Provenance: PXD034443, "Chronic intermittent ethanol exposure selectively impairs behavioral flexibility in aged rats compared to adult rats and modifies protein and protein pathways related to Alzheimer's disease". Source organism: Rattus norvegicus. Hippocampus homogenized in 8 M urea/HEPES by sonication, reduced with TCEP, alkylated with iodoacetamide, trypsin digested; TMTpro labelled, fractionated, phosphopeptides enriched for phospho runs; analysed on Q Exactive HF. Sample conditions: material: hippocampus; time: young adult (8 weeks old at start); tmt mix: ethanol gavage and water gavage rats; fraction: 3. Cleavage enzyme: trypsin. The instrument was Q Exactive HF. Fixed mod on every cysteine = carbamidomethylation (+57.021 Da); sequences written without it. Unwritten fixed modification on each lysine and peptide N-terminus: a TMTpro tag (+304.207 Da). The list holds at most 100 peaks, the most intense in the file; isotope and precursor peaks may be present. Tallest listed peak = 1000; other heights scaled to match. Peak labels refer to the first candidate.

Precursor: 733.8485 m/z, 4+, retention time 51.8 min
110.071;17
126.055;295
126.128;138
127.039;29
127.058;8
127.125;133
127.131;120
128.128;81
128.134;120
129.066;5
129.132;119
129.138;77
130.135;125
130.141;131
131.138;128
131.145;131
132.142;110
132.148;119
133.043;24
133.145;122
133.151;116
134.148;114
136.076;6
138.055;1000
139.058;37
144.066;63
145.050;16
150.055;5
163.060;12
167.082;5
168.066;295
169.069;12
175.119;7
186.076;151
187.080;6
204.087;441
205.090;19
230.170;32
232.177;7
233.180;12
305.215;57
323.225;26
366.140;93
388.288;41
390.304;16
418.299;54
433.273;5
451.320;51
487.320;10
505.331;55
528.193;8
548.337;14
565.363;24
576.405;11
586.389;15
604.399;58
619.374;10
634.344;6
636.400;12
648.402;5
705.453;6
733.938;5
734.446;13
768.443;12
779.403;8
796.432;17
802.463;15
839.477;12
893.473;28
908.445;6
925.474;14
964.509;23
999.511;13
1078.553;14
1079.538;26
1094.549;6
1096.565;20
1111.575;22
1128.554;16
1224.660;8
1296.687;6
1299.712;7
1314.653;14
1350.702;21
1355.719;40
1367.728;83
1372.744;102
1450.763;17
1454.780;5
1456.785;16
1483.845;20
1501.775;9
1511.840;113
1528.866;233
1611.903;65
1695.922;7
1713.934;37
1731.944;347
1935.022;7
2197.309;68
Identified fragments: 451.32 = y1+ +K; 565.36 = y2+ +N; 636.40 = y3+ +A; 796.43 = y4+ +C; 925.47 = y5+ +E; 1111.58 = y7+ +SV; 418.30 = b1+ +L; 505.33 = b2+ +S; 604.40 = b3+ +V; 893.47 = b5+ +EC; 964.51 = b6+ +A; 1078.55 = b7+ +N; 548.34 = y2-NH3+; 619.37 = y3-NH3+; 586.39 = b3-H2O+; 390.30 = a1+; 576.41 = a3+; 138.06 = ox HexNAc fragment; 144.07 = ox HexNAc fragment; 168.07 = ox HexNAc-2H2O; 186.08 = ox HexNAc-H2O; 204.09 = ox HexNAc; 366.14 = ox HexHexNAc; 1528.87 = Y0+; 1731.94 = Y1+; 133.04 = immonium C(cam); 305.22 = whole tag; 126.13 = reporter ion; 127.13 = reporter ion; 127.13 = reporter ion; 128.13 = reporter ion; 128.13 = reporter ion; 129.13 = reporter ion; 129.14 = reporter ion; 130.14 = reporter ion; 130.14 = reporter ion; 131.14 = reporter ion; 131.15 = reporter ion; 132.14 = reporter ion; 132.15 = reporter ion; 133.15 = reporter ion; 133.15 = reporter ion; 134.15 = reporter ion; 139.06 = ox HexNAc fragment isotope; 169.07 = ox HexNAc-2H2O isotope; 187.08 = ox HexNAc-H2O isotope; 205.09 = ox HexNAc isotope
Best candidate: LSVECANK plus an N-glycan near 1404 Da; its composition is open - strong, 90%
Observed mass: 2931.365 Da